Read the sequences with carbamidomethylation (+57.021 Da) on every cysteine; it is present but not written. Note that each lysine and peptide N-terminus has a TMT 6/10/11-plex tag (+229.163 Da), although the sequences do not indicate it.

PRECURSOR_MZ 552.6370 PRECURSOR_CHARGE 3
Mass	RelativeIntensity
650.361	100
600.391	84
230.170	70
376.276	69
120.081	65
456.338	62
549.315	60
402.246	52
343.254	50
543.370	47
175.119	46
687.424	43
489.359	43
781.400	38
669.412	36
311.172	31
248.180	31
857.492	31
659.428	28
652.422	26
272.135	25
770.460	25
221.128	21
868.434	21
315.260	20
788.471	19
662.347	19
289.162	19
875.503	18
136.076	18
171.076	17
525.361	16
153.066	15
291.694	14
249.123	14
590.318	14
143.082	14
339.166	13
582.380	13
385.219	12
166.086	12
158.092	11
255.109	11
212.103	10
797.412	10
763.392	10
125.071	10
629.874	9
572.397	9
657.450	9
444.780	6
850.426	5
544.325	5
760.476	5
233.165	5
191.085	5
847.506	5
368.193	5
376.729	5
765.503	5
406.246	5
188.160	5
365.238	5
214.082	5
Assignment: LLSGSTSMTFLNR (0.99)
Calculated mass: 1654.8915 Da; Precursor error: -1.4 ppm; Backbone bonds with an ion: 12 of 12; From protein: Hemicentin-1 (HMCN1, Q96RW7); Protein's organism: Homo sapiens; Measured neutral mass: 1654.889 Da
Fragment ions: imm(F) 120.08, y1-NH3+ 158.09, y1+ 175.12, int(TF-CO) 221.13, tag ion 230.17, int(TF) 249.12, y2-NH3+ 272.14, y2+ 289.16, a1+ 315.26, b1+ 343.25, y3-NH3+ 385.22, y3+ 402.25, b2+ 456.34, b3-H2O+ 525.36, b3+ 543.37, y4+ 549.32, a4+ 572.40, b4-H2O+ 582.38, b4+ 600.39, y5+ 650.36, a5+ 659.43, b5-H2O+ 669.41, b5+ 687.42, a6+ 760.48, y6-H2O+ 763.39, b6-H2O+ 770.46, y6+ 781.40, b6+ 788.47, a7+ 847.51, y7-H2O+ 850.43, b7-H2O+ 857.49, y7+ 868.43, b7+ 875.50

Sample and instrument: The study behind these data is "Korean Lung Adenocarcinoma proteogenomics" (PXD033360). Sample from Homo sapiens. Experimental condition: material: lung tissue; clinical group: never-smoker lung adenocarcinoma without EGFR or ALK alteration; extract: tryptic peptides, high-pH reversed-phase fraction, global proteome; fraction: 24. Digestion enzyme: trypsin. The spectra come from Q Exactive, and fragmentation was by HCD.